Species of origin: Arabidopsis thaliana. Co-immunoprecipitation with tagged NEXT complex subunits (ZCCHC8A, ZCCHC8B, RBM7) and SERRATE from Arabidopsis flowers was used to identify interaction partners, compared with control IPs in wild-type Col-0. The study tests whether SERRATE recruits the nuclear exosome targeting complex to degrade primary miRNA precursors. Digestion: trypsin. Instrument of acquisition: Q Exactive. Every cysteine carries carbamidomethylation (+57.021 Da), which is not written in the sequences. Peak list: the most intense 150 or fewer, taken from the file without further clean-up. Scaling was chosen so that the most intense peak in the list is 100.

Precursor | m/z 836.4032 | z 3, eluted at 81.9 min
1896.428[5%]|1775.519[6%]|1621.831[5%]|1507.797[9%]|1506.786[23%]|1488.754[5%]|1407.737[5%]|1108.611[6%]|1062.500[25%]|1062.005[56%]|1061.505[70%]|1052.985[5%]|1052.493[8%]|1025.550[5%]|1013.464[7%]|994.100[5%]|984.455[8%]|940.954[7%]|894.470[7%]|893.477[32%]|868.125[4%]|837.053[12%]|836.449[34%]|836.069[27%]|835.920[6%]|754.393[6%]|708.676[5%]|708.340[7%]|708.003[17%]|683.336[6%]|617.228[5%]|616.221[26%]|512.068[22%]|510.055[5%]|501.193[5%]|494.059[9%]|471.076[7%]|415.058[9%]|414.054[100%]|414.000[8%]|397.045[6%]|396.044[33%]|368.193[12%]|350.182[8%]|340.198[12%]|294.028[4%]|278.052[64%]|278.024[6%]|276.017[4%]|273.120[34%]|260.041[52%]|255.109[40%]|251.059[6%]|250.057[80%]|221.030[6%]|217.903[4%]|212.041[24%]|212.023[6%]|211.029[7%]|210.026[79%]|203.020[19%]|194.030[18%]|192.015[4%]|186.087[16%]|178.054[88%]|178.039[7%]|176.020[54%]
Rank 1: ANSLPGSGSDDPTEASKPIFQSSSK
Match probability: 90%
Elemental formula: C105H167N29O42
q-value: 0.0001
Peak assignments: 1061.505 -> y21^2, 1062.005 -> y21^2 M+1, 255.109 -> b3-H2O, 273.120 -> b3, 893.477 -> y8, 1062.500 -> y21^2 M+2, 1506.786 -> y14, 186.087 -> b2, 368.193 -> b4-H2O, 1507.797 -> y14 M+1, 984.455 -> y19^2, 1052.493 -> y21-H2O^2, 940.954 -> y18^2, 683.336 -> y6, 1108.611 -> y10, 1488.754 -> y14-H2O, 501.193 -> int. PGSGSD, 1621.831 -> y15